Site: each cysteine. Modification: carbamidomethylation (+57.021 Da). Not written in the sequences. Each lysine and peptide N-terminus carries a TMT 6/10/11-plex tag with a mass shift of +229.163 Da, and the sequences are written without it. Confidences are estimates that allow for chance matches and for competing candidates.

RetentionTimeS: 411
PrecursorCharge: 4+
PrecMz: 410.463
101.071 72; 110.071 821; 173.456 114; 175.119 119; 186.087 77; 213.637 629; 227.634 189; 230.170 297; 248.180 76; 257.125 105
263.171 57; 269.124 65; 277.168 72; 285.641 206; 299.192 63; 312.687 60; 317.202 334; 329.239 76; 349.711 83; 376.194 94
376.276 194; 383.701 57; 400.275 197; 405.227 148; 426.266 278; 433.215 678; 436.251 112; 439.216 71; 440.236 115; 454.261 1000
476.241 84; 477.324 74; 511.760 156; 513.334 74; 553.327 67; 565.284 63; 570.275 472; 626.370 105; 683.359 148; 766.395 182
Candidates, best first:
1. SHVAGQM(ox)LHGGGSR	high
Modified residues: oxidation on M7
Bonds covered: 10 of 13
From protein: Carnitine O-acetyltransferase (CRAT, P43155)
Residues: 302-315
Observed mass: 1637.823 Da
Residues the ladder does not order: G5-Q6, G11-S13
Interpreted peaks:
101.071 Q immonium
110.071 H immonium
175.119 y1
186.087 internal-GQ
227.634 b2++
230.170 cleaved tag
257.125 internal-AGQ
277.168 b3++
285.641 y6++
312.687 b4++
317.202 b1
376.194 y4
405.227 b6++
426.266 a2
433.215 y5
436.251 b2-H2O
454.261 b2
553.327 b3
570.275 y6
683.359 y7
766.395 y8-CH4SO

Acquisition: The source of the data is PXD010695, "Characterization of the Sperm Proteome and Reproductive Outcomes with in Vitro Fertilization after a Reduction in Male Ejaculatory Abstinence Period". In terms of species, the sample is from Homo sapiens. Conditions of this sample: material: sperm from semen; clinical group: normal. Proteins were subjected to digestion with trypsin. MS2 spectra: HCD, acquired on Orbitrap Fusion.